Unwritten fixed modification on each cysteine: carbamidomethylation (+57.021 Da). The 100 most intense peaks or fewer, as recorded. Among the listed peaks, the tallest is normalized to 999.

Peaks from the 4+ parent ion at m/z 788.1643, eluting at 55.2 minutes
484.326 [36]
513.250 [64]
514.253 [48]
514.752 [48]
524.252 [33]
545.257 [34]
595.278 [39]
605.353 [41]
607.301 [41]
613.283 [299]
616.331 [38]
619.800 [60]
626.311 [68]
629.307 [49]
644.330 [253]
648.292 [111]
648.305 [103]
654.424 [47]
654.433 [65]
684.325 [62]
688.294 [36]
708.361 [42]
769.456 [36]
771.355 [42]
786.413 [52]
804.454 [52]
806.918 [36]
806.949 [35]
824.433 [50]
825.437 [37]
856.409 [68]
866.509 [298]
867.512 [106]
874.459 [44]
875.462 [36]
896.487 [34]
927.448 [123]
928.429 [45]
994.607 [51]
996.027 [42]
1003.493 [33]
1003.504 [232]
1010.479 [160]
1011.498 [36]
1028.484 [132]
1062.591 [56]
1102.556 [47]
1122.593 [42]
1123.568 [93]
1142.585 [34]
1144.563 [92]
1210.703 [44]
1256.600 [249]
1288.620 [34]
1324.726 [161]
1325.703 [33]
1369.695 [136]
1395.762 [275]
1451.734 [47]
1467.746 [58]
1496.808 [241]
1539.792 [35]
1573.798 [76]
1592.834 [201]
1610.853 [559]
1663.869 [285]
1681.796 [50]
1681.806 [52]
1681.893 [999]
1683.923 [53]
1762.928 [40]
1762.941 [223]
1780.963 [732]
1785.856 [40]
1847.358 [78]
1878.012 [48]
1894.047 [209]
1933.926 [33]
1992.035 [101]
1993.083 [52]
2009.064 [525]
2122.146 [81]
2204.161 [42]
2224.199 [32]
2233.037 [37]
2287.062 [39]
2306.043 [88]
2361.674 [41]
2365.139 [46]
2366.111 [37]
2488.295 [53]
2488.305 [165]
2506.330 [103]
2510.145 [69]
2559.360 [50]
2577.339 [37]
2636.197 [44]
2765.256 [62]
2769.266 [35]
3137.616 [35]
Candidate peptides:
1) VGIN(deam)TSAPDATLDIVANTADNTKPDGLLVPR | strong
Error: +0.9 ppm
Share of listed intensity explained: 70%
Bonds covered: 19 of 30
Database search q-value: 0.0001
Measured neutral mass: 3148.628 Da
Order not shown by the fragments: V1-S6, P8-D9, N21-T22, G26-L27, L28-R31
Ions assigned: 484.326 y4, 605.353 y11(2+), 613.283 internal-PDATLD, 616.331 a7, 626.311 b7-H2O, 644.330 b7, 654.433 y6, 769.456 y7, 856.409 b9, 866.509 y8, 867.512 y8 13C, 927.448 b10, 994.607 y9, 996.027 y19-H2O(2+), 1010.479 b11-H2O, 1028.484 b11, 1123.568 b12-H2O, 1142.585 b23(2+), 1256.600 b13, 1324.726 y12, 1369.695 b14, 1395.762 y13, 1451.734 b15-NH3, 1496.808 y14, 1539.792 b16, 1592.834 y15-H2O, 1610.853 y15, 1663.869 y16-H2O, 1681.893 y16, 1762.941 y17-H2O, 1780.963 y17, 1894.047 y18, 1992.035 y19-NH3, 2009.064 y19, 2122.146 y20, 2488.305 y24-H2O, 2506.330 y24, 2559.360 y25-H2O, 2577.339 y25

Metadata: The sample analysed here came from Chryseobacterium nematophagum. Proteolysis was carried out with trypsin. Analysis was carried out on timsTOF HT.